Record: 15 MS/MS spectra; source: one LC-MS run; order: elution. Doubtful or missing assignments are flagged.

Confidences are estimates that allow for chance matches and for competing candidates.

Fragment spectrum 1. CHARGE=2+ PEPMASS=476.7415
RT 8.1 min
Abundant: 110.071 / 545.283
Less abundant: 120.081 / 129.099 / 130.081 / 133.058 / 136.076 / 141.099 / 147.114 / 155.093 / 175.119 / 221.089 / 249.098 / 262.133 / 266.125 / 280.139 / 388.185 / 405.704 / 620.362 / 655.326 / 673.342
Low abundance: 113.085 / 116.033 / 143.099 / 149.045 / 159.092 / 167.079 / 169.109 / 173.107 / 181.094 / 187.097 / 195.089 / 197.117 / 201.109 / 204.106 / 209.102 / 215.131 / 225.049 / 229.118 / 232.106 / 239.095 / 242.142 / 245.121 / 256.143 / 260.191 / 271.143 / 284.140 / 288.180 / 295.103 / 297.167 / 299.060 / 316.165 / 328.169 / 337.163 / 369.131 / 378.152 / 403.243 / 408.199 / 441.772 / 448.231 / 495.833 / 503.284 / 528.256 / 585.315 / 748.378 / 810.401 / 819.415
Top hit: AAHQPWSR (confidence 99%)
Monoisotopic mass: 951.4675 Da
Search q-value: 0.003
Organism: Homo sapiens
Interpreted peaks: y4 = 545.283, imm(H) = 110.071, y5 = 673.342, b3 = 280.139, y6(2+) = 405.704, HQ internal = 266.125, y5-H2O = 655.326, y1 = 175.119, b3-H2O = 262.133, y6 = 810.401, b4 = 408.199, AH internal = 209.102, y4-NH3 = 528.256, imm(W) = 159.092, y5-H2O(2+) = 328.169, b6-H2O(2+) = 337.163, PW internal = 284.140, y3 = 448.231, PW-CO internal = 256.143

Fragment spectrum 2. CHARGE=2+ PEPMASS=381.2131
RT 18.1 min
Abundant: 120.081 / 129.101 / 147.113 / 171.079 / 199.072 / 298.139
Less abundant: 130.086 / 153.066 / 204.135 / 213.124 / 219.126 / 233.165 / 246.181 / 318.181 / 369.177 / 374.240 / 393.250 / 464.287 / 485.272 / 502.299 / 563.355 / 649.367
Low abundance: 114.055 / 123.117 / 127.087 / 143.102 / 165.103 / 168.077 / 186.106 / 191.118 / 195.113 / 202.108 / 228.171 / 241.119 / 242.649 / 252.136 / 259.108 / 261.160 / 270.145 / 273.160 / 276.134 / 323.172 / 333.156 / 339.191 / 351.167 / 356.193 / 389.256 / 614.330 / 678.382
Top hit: (+26)-GDVAFVK (confidence 90%)
Monoisotopic mass: 760.4119 Da
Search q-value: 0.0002
Interpreted peaks: imm(F) = 120.081, b2 = 199.072, y1 = 147.113, b3 = 298.139, y1-H2O = 129.101, y4 = 464.287, y1-NH3 = 130.086, y2 = 246.181, b4 = 369.177, VAF internal = 318.181, y5 = 563.355, y3 = 393.250, a3 = 270.145, y2-H2O = 228.171, b4-H2O = 351.167, y6 = 678.382

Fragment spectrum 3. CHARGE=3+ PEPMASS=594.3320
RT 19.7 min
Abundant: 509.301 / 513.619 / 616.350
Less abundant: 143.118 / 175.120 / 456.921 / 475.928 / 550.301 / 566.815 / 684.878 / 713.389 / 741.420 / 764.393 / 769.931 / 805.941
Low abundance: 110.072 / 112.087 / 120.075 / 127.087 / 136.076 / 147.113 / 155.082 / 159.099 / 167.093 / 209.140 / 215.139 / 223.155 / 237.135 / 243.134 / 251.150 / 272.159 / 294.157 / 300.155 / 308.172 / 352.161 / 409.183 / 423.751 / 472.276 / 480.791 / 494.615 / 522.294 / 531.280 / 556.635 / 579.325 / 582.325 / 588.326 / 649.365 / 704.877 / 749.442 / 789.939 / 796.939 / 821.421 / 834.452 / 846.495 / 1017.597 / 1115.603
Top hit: (cam)-LELHVDGPPPRPQLR (confidence 40%); alternatively LELH(cam)VDGPPPRPQLR (confidence 20%); alternatively LE(cam)LHVDGPPPRPQLR (confidence 15%)
Interpreted peaks (top candidate): y9(2+) = 509.301, y11(2+) = 616.350, y10(2+) = 566.815, y12(2+) = 684.878, a1 = 143.118, y13(2+) = 741.420, b4 = 550.301, y1 = 175.120, y12(3+) = 456.921, b6 = 764.393, y14(2+) = 805.941, y6-NH3 = 749.442, y7-NH3 = 846.495, a2 = 272.159, b2 = 300.155, imm(H) = 110.072, b7 = 821.421, EL internal = 243.134, y8(2+) = 480.791, y9 = 1017.597, EL-CO internal = 215.139, y13(3+) = 494.615, HVDG internal = 409.183, y8-NH3(2+) = 472.276, GP-CO internal = 127.087, b5 = 649.365, y10-NH3 = 1115.603, parent-H2O(3+) = 588.326, y7-NH3(2+) = 423.751, y14-H2O(2+) = 796.939, LH internal = 251.150, GP internal = 155.082, HVD internal = 352.161, HV-CO internal = 209.140, HV internal = 237.135, imm(R-NH3) = 112.087, LH-CO internal = 223.155

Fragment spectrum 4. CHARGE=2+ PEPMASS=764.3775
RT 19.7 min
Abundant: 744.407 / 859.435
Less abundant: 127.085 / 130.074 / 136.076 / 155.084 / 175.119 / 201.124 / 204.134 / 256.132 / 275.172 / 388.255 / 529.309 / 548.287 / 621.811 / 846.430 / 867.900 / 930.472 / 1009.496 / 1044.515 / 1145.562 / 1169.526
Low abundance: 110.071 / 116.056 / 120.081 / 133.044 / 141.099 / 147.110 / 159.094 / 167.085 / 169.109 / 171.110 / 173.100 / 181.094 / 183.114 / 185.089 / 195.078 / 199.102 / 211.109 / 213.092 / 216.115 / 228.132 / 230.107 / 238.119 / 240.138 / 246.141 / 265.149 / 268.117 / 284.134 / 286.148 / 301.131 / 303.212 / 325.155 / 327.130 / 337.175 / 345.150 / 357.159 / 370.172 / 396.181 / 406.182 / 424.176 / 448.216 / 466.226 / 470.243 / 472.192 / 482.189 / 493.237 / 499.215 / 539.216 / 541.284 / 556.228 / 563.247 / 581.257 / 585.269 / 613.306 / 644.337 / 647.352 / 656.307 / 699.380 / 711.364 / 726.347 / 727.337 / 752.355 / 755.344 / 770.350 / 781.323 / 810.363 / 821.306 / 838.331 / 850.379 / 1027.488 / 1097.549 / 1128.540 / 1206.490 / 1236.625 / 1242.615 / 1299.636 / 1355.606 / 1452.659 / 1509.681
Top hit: no reliable match

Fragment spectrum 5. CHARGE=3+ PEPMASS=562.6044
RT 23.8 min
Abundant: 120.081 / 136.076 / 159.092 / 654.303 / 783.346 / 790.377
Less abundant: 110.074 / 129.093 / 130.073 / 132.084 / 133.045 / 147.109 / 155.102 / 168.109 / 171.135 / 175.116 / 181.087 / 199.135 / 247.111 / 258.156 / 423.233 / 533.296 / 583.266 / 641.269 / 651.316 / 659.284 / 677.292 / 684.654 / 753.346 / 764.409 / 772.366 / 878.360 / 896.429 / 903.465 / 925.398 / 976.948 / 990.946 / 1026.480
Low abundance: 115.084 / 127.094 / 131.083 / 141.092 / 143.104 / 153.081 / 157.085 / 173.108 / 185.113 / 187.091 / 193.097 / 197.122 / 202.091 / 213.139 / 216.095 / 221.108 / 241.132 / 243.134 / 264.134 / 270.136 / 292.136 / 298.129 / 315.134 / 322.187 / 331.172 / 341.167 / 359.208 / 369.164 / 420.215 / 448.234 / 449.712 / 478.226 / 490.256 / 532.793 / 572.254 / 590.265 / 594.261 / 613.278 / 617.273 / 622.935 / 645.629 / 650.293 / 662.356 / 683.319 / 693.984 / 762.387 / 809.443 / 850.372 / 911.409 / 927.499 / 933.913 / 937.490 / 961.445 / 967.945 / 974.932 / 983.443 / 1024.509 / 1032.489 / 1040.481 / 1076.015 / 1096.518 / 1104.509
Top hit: (+26)-KC(cam)STSSLLEAC(cam)TFR (confidence 80%)
Interpreted peaks: y6 = 783.346, y5 = 654.303, imm(F) = 120.081, b7 = 790.377, y4 = 583.266, y7 = 896.429, b6 = 677.292, b6-H2O = 659.284, y1 = 175.116, b7-H2O = 772.366, y3 = 423.233, b8 = 903.465, y2 = 322.187, y4(2+) = 292.136, b5-H2O = 572.254, b5 = 590.265

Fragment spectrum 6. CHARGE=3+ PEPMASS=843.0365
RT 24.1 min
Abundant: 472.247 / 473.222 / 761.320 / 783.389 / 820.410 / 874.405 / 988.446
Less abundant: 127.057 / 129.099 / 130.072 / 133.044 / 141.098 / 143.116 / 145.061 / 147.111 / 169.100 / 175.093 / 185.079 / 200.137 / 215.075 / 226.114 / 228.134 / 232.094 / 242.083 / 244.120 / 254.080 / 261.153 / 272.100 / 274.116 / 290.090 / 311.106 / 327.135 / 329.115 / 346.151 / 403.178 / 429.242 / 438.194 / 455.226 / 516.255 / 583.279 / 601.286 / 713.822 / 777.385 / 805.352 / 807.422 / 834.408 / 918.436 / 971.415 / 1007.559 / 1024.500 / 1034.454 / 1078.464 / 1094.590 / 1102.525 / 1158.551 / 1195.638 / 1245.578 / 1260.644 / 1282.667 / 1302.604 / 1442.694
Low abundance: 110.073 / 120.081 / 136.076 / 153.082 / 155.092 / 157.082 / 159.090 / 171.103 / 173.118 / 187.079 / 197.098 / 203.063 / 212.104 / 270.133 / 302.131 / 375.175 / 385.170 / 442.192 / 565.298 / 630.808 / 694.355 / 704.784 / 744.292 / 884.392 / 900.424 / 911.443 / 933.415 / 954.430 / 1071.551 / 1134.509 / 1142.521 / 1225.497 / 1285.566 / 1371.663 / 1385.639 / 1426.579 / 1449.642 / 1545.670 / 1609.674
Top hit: DSSLC(cam)K(glut)LC(cam)M(ox)GSGLNLC(cam)EPNNK (confidence 90%)
Monoisotopic mass: 2526.0859 Da
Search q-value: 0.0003
Organism: Homo sapiens
Interpreted peaks: y4 = 472.247, y8 = 988.446, y6 = 761.320, y7 = 874.405, y2 = 261.153, b7 = 918.436, y10 = 1158.551, y4-NH3 = 455.226, y12 = 1302.604, b6 = 805.352, y5 = 601.286, y5-H2O = 583.279, b8 = 1078.464, y1 = 147.111, y8-NH3 = 971.415, y11 = 1245.578, b4 = 403.178, b12-H2O(2+) = 704.784, b7-H2O = 900.424, y6-NH3 = 744.292, b2 = 203.063, y14 = 1609.674, b4-H2O = 385.170, y14-CH4SO = 1545.670, y13-CH4SO = 1385.639, y12-NH3 = 1285.566, y13 = 1449.642, b9 = 1225.497, b12 = 1426.579

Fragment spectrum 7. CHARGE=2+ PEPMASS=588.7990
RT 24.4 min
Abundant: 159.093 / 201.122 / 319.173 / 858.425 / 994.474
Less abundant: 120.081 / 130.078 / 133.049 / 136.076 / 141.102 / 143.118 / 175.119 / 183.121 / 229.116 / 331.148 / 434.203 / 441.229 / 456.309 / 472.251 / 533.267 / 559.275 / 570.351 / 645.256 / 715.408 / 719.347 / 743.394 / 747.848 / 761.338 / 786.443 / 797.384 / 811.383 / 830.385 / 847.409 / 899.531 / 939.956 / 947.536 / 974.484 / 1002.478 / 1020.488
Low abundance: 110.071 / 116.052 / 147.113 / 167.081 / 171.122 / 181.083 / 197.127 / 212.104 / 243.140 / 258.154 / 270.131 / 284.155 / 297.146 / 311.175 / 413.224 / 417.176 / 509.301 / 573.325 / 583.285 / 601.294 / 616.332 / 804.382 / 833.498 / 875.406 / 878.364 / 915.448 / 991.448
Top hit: (+26)-RFQWVDGSR (confidence 85%)
Monoisotopic mass: 1175.5836 Da
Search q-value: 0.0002
Organism: Homo sapiens
Interpreted peaks: b6 = 858.425, y3 = 319.173, y8 = 994.474, imm(W) = 159.093, y1 = 175.119, y6 = 719.347, y7 = 847.409, imm(F) = 120.081, a5 = 715.408, y4 = 434.203, y5 = 533.267, b3-NH3 = 441.229, y7-NH3 = 830.385, b8 = 1002.478, a8 = 974.484, b5 = 743.394, b7 = 915.448, y4-NH3 = 417.176

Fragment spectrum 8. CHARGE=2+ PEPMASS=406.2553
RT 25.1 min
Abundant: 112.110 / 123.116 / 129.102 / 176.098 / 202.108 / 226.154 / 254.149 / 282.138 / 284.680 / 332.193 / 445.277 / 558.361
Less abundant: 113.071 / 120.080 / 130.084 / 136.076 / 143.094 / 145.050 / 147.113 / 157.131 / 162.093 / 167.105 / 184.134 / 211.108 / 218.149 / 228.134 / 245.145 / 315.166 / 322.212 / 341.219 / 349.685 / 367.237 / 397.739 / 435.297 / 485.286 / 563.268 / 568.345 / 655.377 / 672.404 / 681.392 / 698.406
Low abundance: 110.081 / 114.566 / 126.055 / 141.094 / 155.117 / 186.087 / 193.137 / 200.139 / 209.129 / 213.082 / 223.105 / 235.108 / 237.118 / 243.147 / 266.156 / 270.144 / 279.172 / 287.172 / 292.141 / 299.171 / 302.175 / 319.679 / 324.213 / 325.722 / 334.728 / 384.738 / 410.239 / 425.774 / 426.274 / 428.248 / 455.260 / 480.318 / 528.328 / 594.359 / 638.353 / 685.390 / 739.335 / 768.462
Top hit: (+26)-LNILNAK (confidence 90%)
Monoisotopic mass: 810.4963 Da
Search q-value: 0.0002
Organism: Homo sapiens
Interpreted peaks: b2 = 254.149, a1 = 112.110, a2 = 226.154, y4 = 445.277, y5 = 558.361, y3 = 332.193, y1-H2O = 129.102, y1 = 147.113, y2 = 218.149, b3 = 367.237, y1-NH3 = 130.084, y3-NH3 = 315.166, NIL internal = 341.219, y6 = 672.404, parent-NH3(2+) = 397.739, y6-NH3 = 655.377, y2-H2O = 200.139, LNA internal = 299.171, y4-NH3 = 428.248, b4 = 480.318, NILN internal = 455.260, b5 = 594.359

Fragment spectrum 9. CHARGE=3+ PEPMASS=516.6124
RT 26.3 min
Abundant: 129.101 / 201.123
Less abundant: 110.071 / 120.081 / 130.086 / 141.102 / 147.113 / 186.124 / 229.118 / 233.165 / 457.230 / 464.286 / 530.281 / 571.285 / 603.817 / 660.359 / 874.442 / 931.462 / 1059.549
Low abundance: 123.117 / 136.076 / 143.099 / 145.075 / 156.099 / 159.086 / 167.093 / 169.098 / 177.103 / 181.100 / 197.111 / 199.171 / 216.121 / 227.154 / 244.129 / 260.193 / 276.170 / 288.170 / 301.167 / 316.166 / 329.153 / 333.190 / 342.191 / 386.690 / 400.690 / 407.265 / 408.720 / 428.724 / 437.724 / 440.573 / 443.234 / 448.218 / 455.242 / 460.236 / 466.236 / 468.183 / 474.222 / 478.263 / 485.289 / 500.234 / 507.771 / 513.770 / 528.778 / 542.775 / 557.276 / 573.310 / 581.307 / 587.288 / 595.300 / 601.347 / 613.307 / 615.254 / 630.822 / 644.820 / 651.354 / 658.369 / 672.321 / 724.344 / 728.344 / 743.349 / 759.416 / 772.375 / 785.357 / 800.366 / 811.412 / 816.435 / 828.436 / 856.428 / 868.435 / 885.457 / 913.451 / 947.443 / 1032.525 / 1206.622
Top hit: DLLFKDSAH(cam)GFLK (confidence 45%); alternatively DLLFK(cam)DSAHGFLK (confidence 20%)
Interpreted peaks (top candidate): a2 = 201.123, y1-H2O = 129.101, b2 = 229.118, imm(F) = 120.081, y8 = 931.462, y9(2+) = 530.281, y10(2+) = 603.817, y1-NH3 = 130.086, y1 = 147.113, y11(2+) = 660.359, y4 = 464.286, imm(H) = 110.071, b10(2+) = 571.285, y9 = 1059.549, y8-H2O(2+) = 457.230, y8-H2O = 913.451, y7 = 816.435, b9(2+) = 542.775, y11(3+) = 440.573, y8(2+) = 466.236, DSAH(cam) internal = 468.183, y5 = 658.369, y10-NH3(2+) = 595.300, FK internal = 276.170, y3 = 407.265, b11(2+) = 644.820, y11-H2O(2+) = 651.354, y7(2+) = 408.720, y10 = 1206.622, KD internal = 244.129

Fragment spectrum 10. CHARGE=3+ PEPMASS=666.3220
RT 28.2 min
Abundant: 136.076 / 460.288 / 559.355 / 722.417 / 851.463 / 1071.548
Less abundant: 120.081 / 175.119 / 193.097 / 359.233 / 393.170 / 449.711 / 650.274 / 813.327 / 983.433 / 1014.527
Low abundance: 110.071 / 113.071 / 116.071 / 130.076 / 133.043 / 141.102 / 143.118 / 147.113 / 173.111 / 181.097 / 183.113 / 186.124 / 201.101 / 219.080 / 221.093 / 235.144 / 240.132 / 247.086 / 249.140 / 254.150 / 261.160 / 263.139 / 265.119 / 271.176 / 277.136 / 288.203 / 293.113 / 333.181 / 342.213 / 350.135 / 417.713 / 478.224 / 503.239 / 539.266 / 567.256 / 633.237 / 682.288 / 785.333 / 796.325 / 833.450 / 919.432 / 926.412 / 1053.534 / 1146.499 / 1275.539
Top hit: (cam)-MDAKM(ox)YLGYEYVTAIR (confidence 40%); alternatively M(ox)DAK(cam)MYLGYEYVTAIR (confidence 15%); alternatively (cam)-M(ox)DAKMYLGYEYVTAIR (confidence 15%)
Interpreted peaks (top candidate): imm(Y) = 136.076, y6 = 722.417, y4 = 460.288, y9 = 1071.548, y5 = 559.355, y7 = 851.463, b6 = 813.327, GY-CO internal = 193.097, y1 = 175.119, b8 = 983.433, y8 = 1014.527, GY internal = 221.093, y7-H2O = 833.450, b7 = 926.412, YE internal = 293.113, YE-CO internal = 265.119, a6 = 785.333, y9-H2O = 1053.534, y2-NH3 = 271.176, YV-CO internal = 235.144, y2 = 288.203, b10 = 1275.539, b5-NH3 = 633.237, b8-CH4SO = 919.432, b9 = 1146.499, y3-NH3 = 342.213, GYE internal = 350.135, YV internal = 263.139

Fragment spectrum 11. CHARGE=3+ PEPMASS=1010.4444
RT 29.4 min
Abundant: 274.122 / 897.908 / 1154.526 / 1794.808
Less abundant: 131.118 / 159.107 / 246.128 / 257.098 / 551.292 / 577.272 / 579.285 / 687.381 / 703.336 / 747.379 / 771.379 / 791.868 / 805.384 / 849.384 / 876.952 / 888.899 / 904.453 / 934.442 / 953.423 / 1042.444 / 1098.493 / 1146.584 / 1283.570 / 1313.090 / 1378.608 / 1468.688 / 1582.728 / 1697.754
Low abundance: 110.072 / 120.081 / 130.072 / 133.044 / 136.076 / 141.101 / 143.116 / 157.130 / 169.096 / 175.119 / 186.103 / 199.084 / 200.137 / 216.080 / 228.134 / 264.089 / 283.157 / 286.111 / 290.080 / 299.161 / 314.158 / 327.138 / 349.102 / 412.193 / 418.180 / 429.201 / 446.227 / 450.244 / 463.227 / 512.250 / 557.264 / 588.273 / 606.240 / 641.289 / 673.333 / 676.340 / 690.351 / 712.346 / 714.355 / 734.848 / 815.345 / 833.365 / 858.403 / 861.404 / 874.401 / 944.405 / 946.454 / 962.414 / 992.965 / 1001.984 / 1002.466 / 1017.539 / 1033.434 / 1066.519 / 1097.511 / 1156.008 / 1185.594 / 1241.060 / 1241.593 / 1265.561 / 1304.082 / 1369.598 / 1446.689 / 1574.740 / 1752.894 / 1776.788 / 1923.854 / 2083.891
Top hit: LC(cam)MGSGLNLC(cam)EPNNK(cm)EGYYGYTGAFR (confidence 70%)
Interpreted peaks: y15(2+) = 897.908, y10 = 1154.526, y15 = 1794.808, b2 = 274.122, y11 = 1283.570, y7 = 771.379, y8 = 934.442, y17(2+) = 1042.444, y14 = 1697.754, y16-H2O(2+) = 953.423, y15-H2O(2+) = 888.899, a2 = 246.128, y23(2+) = 1313.090, y14(2+) = 849.384, y24(2+) = 1378.608, y5 = 551.292, imm(C(cam)) = 133.044, imm(F) = 120.081, y1 = 175.119, y9 = 1097.511, PNNK(cm) internal = 512.250, y4 = 450.244, y19(2+) = 1156.008, y15-H2O = 1776.788, b8 = 833.365, y23-H2O(2+) = 1304.082, LN internal = 228.134, y6 = 714.355, y17-H2O(2+) = 1033.434, imm(Y) = 136.076, C(cam)E internal = 290.080, PNNK(cm)E internal = 641.289, y24-H2O(2+) = 1369.598, y17 = 2083.891, C(cam)MG internal = 349.102, y21(2+) = 1241.060, LN-CO internal = 200.137, y11-H2O = 1265.561, b6 = 606.240, y16 = 1923.854, b9 = 946.454

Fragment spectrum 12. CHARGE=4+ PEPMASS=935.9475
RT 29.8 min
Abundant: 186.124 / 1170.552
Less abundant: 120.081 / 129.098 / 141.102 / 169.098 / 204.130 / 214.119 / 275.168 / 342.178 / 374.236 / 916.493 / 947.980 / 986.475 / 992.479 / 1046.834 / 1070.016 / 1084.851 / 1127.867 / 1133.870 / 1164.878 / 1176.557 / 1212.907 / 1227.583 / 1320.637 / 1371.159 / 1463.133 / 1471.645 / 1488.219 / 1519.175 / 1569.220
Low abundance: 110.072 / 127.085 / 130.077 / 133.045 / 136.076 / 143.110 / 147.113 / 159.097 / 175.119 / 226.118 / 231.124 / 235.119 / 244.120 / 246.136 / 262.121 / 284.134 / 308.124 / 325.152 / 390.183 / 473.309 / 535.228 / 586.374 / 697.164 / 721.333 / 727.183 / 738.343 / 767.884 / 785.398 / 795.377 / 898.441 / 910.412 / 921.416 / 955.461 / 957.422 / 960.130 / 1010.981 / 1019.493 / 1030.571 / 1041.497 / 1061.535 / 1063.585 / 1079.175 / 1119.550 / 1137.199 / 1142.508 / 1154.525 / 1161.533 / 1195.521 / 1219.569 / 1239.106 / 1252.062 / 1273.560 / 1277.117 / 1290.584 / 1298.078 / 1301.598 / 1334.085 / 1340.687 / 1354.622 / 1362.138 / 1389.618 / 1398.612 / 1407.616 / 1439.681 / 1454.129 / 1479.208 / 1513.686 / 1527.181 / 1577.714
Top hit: NVQFNYPHTSVTDVTQNNFH(cam)NYFGGSEIVVAGK (confidence 90%)
Monoisotopic mass: 3739.7655 Da
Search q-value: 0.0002
Organism: Homo sapiens
Interpreted peaks: a2 = 186.124, y30(3+) = 1133.870, y31(3+) = 1176.557, y27(3+) = 992.479, y27(2+) = 1488.219, y3 = 275.168, b2 = 214.119, y19(2+) = 1070.016, y4 = 374.236, y29(3+) = 1084.851, imm(F) = 120.081, y25(2+) = 1371.159, y22(2+) = 1227.583, b3 = 342.178, y24(2+) = 1320.637, y28(3+) = 1046.834, imm(Y) = 136.076, y26(2+) = 1439.681, y1 = 147.113, y17(2+) = 955.461, y27-H2O(2+) = 1479.208, y20(2+) = 1119.550, y5 = 473.309, y13 = 1340.687, b26(2+) = 1513.686, y11 = 1063.585, PH internal = 235.119, y23(2+) = 1277.117, imm(H) = 110.072, y18-NH3(2+) = 1010.981, y26(3+) = 960.130, y18(2+) = 1019.493, y16(2+) = 898.441, y14(2+) = 767.884, b3-NH3 = 325.152

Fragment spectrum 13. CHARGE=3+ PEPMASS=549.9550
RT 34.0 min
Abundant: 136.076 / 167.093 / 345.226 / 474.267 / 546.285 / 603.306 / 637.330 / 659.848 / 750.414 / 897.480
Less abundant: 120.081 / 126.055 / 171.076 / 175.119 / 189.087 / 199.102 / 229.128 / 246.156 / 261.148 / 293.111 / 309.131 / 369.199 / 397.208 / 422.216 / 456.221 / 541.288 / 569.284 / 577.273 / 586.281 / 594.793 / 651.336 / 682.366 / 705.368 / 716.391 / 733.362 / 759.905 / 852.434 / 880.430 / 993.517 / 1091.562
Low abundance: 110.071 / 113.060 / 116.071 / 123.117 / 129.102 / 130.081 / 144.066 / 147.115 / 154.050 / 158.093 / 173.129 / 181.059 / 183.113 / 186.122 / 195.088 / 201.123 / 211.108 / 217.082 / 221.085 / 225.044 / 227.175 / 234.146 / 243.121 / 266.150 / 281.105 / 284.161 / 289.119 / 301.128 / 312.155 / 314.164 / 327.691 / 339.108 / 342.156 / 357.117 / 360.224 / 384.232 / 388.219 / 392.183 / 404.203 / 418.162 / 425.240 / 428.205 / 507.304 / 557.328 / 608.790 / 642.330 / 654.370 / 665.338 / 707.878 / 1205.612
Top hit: ESLLNH(cam)FLYEVAR (confidence 90%)
Monoisotopic mass: 1646.8417 Da
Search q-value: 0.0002
Organism: Homo sapiens
Interpreted peaks: y5 = 637.330, y7 = 897.480, y9(2+) = 603.306, y8(2+) = 546.285, y10(2+) = 659.848, y6 = 750.414, y4 = 474.267, imm(Y) = 136.076, y3 = 345.226, imm(F) = 120.081, y1 = 175.119, NH(cam) internal = 309.131, y9-NH3(2+) = 594.793, b6-H2O = 733.362, y11(2+) = 716.391, y10-NH3(2+) = 651.336, b7-H2O = 880.430, y12(2+) = 759.905, y8 = 1091.562, a2 = 189.087, b8-H2O = 993.517, y2 = 246.156, LNH(cam) internal = 422.216, LNH(cam)F internal = 569.284, YE internal = 293.111, y2-NH3 = 229.128, SL-CO internal = 173.129, b3-H2O = 312.155, SL internal = 201.123, H(cam)F internal = 342.156, b2 = 217.082, y9 = 1205.612, y1-NH3 = 158.093, y11-NH3(2+) = 707.878, YEV internal = 392.183, b4-H2O = 425.240, SL-H2O internal = 183.113, LL internal = 227.175, imm(H) = 110.071

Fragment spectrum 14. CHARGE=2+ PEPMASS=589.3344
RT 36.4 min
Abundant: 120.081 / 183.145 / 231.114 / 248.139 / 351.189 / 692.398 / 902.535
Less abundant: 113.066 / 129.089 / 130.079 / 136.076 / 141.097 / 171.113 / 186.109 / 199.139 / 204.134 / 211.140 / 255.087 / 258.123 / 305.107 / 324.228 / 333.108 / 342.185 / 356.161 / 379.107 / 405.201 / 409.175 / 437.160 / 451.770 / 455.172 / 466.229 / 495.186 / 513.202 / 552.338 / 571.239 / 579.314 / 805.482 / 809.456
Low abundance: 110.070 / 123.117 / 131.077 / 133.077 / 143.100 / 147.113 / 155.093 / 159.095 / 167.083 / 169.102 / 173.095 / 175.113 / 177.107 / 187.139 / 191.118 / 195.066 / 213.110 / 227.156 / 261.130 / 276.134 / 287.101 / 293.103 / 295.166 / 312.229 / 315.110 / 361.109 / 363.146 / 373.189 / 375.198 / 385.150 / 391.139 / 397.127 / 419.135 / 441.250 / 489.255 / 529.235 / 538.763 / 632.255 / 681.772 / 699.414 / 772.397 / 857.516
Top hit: QFPILLDFK(cam) (confidence 70%)
Interpreted peaks: a2 = 248.139, y7 = 902.535, y5 = 692.398, imm(F) = 120.081, y1 = 204.134, y3 = 466.229, y4 = 579.314, PILLD internal = 552.338, b2-H2O = 258.123, PIL internal = 324.228, y6 = 805.482, b3-NH3 = 356.161, y7(2+) = 451.770, b7-H2O = 809.456, b2 = 276.134, b3 = 373.189

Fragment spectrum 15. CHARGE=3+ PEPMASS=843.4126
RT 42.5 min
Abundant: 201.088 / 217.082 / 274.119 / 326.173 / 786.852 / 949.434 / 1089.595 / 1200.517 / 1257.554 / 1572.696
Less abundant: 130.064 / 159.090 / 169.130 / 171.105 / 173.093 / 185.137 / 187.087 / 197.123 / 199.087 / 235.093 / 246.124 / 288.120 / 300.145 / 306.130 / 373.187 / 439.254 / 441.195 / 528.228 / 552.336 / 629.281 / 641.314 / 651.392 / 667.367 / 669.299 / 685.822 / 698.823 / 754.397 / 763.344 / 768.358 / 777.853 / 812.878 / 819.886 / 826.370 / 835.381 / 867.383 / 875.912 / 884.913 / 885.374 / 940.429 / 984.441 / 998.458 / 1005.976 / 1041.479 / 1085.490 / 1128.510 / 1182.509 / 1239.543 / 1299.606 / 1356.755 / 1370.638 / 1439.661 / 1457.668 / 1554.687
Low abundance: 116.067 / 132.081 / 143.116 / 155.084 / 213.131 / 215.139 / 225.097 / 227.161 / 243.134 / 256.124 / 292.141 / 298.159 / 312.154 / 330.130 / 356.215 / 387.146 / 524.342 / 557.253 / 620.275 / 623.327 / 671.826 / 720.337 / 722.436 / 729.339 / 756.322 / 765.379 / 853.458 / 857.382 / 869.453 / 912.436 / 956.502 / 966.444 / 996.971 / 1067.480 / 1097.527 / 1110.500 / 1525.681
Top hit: SWVPH(cam)TFESELSDPVELLVAES (confidence 70%)
Interpreted peaks: b13 = 1572.696, y2-H2O = 217.082, PVE internal = 326.173, b2 = 274.119, AE internal = 201.088, b10 = 1257.554, b16(2+) = 949.434, b13(2+) = 786.852, PVEL internal = 439.254, AE-CO internal = 173.093, b11 = 1370.638, a2 = 246.124, b14(2+) = 835.381, imm(W) = 159.090, b13-H2O(2+) = 777.853, PVELL internal = 552.336, b8 = 1041.479, b16-H2O(2+) = 940.429, b17(2+) = 1005.976, b13-H2O = 1554.687, y3-H2O = 288.120, b12 = 1457.668, b15(2+) = 884.913, b10-H2O = 1239.543, PH(cam)TFE internal = 669.299, y2 = 235.093, b15-H2O(2+) = 875.912, DPVE internal = 441.195, b9 = 1128.510, b3 = 373.187, y3 = 306.130, b14-H2O(2+) = 826.370, b10(2+) = 629.281, b11(2+) = 685.822, b12-H2O = 1439.661, b17-H2O(2+) = 996.971, PH(cam) internal = 292.141, b7 = 912.436, b9-H2O = 1110.500, DPV internal = 312.154, EL internal = 243.134, b12-H2O(2+) = 720.337, EL-CO internal = 215.139, b12(2+) = 729.339, b10-H2O(2+) = 620.275

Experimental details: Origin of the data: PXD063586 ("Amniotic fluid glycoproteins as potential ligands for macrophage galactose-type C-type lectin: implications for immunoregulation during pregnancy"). Organism of origin: Homo sapiens. Recorded for this sample: material: amniotic fluid. The sample was digested using trypsin. Spectrometer: Orbitrap Exploris 480.